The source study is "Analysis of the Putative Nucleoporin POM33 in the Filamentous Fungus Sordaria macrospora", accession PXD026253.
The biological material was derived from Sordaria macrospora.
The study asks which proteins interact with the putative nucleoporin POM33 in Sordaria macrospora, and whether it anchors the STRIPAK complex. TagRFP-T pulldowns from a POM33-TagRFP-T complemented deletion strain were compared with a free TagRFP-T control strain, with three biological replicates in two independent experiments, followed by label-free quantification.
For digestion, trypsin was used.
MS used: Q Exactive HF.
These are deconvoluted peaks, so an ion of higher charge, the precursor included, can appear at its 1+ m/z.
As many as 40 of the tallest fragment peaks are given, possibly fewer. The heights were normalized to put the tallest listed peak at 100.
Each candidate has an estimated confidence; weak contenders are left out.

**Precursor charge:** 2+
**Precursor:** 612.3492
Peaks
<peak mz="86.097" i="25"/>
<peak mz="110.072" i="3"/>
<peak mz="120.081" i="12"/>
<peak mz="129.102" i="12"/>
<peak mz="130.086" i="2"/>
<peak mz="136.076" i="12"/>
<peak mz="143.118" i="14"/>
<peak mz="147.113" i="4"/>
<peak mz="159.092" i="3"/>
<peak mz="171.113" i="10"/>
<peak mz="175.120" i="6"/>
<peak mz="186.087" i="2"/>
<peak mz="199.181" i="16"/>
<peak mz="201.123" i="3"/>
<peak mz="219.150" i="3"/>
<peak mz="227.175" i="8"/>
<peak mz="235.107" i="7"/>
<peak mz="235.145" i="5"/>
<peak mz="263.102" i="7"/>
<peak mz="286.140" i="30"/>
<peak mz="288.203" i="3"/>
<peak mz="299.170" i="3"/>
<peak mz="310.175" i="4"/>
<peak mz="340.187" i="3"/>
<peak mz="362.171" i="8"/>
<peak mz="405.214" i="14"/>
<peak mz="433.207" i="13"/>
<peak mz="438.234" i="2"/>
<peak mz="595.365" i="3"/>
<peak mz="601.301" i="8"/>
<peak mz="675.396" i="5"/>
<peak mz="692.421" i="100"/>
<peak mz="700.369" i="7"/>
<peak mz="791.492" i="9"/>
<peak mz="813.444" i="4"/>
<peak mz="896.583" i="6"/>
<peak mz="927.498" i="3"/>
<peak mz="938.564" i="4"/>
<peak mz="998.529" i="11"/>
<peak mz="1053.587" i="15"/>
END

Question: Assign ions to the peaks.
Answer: y1 +R (175.120); y2 +L (288.203); y5 +GLH (595.365); y6 +P (692.421); y7 +V (791.492); y8 +F (938.564); y9 +D (1053.587); b2 +AV (171.113); b3 +D (286.140); b4 +F (433.207); y6-NH3 (675.396); a2 (143.118); a4 (405.214); int. DF-CO (235.107); int. DF (263.102); int. VDF (362.171); imm L/I (86.097); imm H (110.072); imm F (120.081)

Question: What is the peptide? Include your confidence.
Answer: AVDFVPGLHLR (confidence 0.99)

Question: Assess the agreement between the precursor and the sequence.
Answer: The calculated value is m/z 612.3484, and the resulting error is +1.3 ppm.

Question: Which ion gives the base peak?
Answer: The signal at m/z 692.421 corresponds to y6, namely the last 6 residues (PGLHLR), charge 1+.